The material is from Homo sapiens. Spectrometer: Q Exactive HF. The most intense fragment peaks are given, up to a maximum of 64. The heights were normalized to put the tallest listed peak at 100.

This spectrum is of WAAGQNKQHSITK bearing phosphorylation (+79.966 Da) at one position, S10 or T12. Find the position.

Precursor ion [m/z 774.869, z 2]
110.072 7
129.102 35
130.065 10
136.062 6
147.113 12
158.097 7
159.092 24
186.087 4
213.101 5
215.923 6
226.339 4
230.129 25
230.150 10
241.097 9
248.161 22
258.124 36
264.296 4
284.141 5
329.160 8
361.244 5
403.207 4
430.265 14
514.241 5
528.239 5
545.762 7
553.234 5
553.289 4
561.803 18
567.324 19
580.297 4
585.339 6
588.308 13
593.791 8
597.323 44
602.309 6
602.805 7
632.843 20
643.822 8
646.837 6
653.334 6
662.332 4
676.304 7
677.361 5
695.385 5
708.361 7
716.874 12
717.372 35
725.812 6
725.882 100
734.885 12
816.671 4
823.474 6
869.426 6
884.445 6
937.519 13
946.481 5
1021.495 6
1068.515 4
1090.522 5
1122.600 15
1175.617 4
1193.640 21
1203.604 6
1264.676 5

Putting the modification on S10 matches y2 at 248.161 and y3 at 361.244; putting it on T12 does not. The position is S10, as in WAAGQNKQHS(ph)ITK.

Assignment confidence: 99%
Fragment matches:
imm H 110.072
y1-H2O 129.102
y1 147.113
imm W 159.092
internal GQ 186.087
a2 230.129
y2-H2O 230.150
y2 248.161
b2 258.124
b3 329.160
y3 361.244
y4-H3PO4 430.265
b5 514.241
y4 528.239
b10-H3PO4^2 545.762
y10-H3PO4^2 561.803
y5-H3PO4 567.324
y11-H3PO4^2 597.323
b11-H3PO4^2 602.309
b11-H3PO4^2 iso1 602.805
y12-H3PO4^2 632.843
y6-H3PO4 695.385
parent-H3PO4^2 725.882
y7-H3PO4 823.474
b8 884.445
y8-H3PO4 937.519
b9 1021.495
b10-H3PO4 1090.522
y10-H3PO4 1122.600
y11-H3PO4 1193.640
b11-H3PO4 1203.604
y12-H3PO4 1264.676